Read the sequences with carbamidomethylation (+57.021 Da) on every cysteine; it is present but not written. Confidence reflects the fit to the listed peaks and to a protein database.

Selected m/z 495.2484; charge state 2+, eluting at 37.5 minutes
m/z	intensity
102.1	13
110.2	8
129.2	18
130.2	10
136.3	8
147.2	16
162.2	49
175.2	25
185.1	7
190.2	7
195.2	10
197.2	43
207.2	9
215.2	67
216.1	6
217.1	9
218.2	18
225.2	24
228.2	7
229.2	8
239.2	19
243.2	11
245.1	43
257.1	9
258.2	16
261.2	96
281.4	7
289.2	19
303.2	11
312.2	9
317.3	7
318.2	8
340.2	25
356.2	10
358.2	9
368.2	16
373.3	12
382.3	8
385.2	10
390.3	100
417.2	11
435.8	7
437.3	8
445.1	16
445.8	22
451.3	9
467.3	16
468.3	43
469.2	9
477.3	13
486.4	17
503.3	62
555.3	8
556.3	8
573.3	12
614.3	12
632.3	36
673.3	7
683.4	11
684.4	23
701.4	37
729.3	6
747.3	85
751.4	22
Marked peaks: y(1)+ +R at 175.2, y(2)+ +Q at 303.2, y(3)+ +S at 390.3, y(4)+ +I at 503.3, y(5)+ +E at 632.3, y(6)+ +D at 747.3, b(2)+ +EL at 243.2, b(3)+ +D at 358.2, y(5)-H2O+ at 614.3, y(6)-H2O+ at 729.3, b(2)-H2O+ at 225.2, b(3)-H2O+ at 340.2, a(1)+ at 102.1, a(2)+ at 215.2, prec-H2O++ at 486.4
Putative peptide: ELDEISQR (confidence 99%)
PTMs: none; Calculated monoisotopic mass: 988.4825 Da; Precursor error: -0.3 ppm; Explained intensity: 38%; Bonds covered: 6 of 7; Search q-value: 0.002; Stretches of unproven order: E1-L2

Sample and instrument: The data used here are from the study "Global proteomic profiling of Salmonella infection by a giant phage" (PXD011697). This sample is of Salmonella phage SPN3US origin. Sample details: material: cells; medium: M9CA medium with glucose. The digestion used trypsin. For these measurements the instrument was Orbitrap Fusion Lumos. Fragment m/z values are accurate only to about 0.5.